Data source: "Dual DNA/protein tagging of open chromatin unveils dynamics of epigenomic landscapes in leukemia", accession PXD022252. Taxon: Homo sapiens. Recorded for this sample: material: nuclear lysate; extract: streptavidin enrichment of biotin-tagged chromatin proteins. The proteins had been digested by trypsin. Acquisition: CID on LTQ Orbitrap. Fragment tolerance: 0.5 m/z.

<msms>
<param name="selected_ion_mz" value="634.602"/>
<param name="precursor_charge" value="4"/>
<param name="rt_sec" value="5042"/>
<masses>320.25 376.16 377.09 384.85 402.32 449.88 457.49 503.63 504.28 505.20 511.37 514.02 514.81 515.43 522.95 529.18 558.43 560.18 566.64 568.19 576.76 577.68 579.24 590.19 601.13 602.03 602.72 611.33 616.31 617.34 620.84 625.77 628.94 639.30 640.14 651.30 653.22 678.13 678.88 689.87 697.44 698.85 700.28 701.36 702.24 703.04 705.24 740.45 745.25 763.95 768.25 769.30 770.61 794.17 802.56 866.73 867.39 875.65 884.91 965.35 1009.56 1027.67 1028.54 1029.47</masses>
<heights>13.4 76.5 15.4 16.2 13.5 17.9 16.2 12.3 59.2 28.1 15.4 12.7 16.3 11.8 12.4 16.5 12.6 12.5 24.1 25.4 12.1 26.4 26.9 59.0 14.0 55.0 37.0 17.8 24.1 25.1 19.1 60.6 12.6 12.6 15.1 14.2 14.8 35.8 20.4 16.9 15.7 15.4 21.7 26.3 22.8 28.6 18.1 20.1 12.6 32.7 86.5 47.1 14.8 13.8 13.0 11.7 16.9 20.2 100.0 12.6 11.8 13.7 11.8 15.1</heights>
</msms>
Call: (+229.16)-LPAGAEPYEFVSLEWLQK(+229.16) (confidence 99%)
Modifications: a TMT 6/10/11-plex tag on the N-terminus and a TMT 6/10/11-plex tag on K18
Molecular formula: C115[13C]8H185N23[15N]2O32
Intensity explained: 36%
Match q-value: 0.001
Protein match: Ubiquitin carboxyl-terminal hydrolase 48 (USP48, Q86UV5)
Location: 479-496
Protein's organism: Homo sapiens
Residues the ladder does not order: L1-G4, P7-E9, V11-L13
Peak annotations: y1 at 376.16 | y2 at 504.28 | y3 at 617.34 | y4^2+ at 402.32 | y8^2+ at 616.31 | y9^2+ at 689.87 | y12^2+ at 884.91 | b4 at 568.19 | b5 at 639.30 | b6 at 768.25 | b9^2+ at 579.24 | b13^2+ at 802.56 | a5 at 611.33 | y1 13C at 377.09 | b6 13C at 769.30